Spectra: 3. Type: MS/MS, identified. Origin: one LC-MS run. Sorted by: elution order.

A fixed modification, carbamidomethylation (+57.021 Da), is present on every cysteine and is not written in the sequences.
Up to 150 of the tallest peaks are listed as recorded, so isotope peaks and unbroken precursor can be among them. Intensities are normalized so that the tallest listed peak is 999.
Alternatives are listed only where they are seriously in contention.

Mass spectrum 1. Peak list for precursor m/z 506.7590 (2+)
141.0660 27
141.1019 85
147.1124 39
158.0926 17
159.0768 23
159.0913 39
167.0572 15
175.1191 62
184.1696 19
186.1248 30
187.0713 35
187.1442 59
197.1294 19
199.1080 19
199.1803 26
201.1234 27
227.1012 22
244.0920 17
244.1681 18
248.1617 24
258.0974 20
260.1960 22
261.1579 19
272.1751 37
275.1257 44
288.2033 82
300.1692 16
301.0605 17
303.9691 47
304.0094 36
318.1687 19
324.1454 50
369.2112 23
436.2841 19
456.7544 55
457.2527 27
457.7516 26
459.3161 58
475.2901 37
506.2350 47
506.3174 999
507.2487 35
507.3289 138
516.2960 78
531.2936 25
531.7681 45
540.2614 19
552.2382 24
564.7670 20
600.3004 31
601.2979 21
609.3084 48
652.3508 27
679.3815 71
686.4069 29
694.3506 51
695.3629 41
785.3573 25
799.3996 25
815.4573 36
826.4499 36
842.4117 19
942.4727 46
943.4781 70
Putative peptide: ADFGFTINK [90%]
Calculated mass: 1011.5025 Da
Source protein: Sarcosine dehydrogenase (SARDH, E1BB28)
Organism: Bos taurus
Fragment matches: 679.3815 y6 | 147.1124 y1 | 475.2901 y4 | 826.4499 y7 | 187.0713 b2 | 159.0768 a2 | 261.1579 y2

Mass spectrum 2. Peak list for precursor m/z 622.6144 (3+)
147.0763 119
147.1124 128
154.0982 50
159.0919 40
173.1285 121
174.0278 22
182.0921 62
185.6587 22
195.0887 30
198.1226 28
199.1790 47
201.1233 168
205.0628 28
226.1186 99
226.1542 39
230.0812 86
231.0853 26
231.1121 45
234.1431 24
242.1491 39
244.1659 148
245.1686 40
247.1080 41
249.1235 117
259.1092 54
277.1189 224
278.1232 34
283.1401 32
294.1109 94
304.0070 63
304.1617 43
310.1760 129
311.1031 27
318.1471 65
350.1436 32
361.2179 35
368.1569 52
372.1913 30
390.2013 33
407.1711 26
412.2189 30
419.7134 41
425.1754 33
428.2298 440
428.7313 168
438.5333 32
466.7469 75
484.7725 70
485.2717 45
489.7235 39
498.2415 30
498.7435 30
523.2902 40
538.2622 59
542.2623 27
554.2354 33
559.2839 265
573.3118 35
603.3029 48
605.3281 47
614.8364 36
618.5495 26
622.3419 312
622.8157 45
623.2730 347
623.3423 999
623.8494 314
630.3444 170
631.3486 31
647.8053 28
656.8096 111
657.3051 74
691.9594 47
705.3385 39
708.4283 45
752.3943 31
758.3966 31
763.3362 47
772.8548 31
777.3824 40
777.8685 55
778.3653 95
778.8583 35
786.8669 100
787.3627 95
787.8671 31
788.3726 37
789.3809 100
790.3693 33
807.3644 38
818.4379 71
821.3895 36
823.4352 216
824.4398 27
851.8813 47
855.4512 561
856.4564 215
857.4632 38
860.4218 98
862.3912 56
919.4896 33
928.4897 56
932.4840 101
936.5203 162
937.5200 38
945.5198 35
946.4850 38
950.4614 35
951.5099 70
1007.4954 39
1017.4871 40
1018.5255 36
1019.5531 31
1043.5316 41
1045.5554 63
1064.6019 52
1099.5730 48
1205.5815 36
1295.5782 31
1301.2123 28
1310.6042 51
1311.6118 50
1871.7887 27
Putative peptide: ETHGPLGDWRYPYM[Oxidation]Q [90%]
Calculated mass: 1864.8203 Da
Source protein: Delta-1-pyrroline-5-carboxylate dehydrogenase, mitochondrial (ALDH4A1, A7YWE4)
Organism: Bos taurus
Fragment matches: 147.0763 y1 | 656.8096 b11++ | 786.8669 b13++ | 787.3627 b13++ 13C | 778.3653 b13-NH3++ | 294.1109 y2 | 657.3051 b11++ 13C | 777.8685 b13-H2O++ | 368.1569 b3 | 851.8813 b14-NH3++ | 159.0919 immonium W | 705.3385 b12++ | 807.3644 b8 | 788.3726 b13++ 13C3 | 425.1754 b4 | 554.2354 y4 | 350.1436 b3-H2O | 787.8671 b13++ 13C2 | 1295.5782 b11-NH3 | 647.8053 b11-H2O++ | 407.1711 b4-H2O

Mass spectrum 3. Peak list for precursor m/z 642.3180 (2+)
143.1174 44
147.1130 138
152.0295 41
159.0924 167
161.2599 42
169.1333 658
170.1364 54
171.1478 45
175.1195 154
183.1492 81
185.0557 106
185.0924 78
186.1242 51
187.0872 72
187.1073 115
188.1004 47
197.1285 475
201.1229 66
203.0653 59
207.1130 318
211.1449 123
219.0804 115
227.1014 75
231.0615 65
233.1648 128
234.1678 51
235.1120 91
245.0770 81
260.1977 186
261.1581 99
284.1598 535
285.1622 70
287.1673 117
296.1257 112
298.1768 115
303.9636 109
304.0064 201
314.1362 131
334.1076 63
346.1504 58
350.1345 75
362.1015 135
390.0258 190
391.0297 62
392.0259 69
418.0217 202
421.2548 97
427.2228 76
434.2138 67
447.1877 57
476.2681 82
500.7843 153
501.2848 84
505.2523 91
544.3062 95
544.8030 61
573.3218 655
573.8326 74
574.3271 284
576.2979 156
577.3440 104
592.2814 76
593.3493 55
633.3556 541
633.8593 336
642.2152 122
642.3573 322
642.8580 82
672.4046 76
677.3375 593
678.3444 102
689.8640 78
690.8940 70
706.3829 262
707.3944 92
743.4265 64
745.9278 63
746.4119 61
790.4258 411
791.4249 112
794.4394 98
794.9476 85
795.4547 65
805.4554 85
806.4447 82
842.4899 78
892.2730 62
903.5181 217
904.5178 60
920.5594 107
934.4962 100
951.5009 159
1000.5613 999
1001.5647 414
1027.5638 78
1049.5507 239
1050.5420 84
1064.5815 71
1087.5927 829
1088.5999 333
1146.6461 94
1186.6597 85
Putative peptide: SFDEVEGVFVR [90%]
Calculated mass: 1282.6194 Da
Source protein: GIGYF2 protein (GIGYF2, A7MB14)
Organism: Bos taurus
Fragment matches: 207.1130 a2 | 706.3829 y6 | 175.1195 y1 | 577.3440 y5 | 934.4962 y8 | 421.2548 y3 | 805.4554 y7 | 350.1345 b3

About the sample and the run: The sample was obtained from Bos taurus. Tissue homogenised with beads, protein extracted and digested with the PreOmics iST kit; peptides in 3% acetonitrile/0.1% formic acid analysed by label-free nanoLC-MS/MS on an M-Class UPLC coupled to a Q Exactive HF-X; MaxQuant/Andromeda search. Recorded for this sample: material: hypothalamic arcuate nucleus. The peptides come from proteins digested with trypsin. The method of fragmentation was HCD.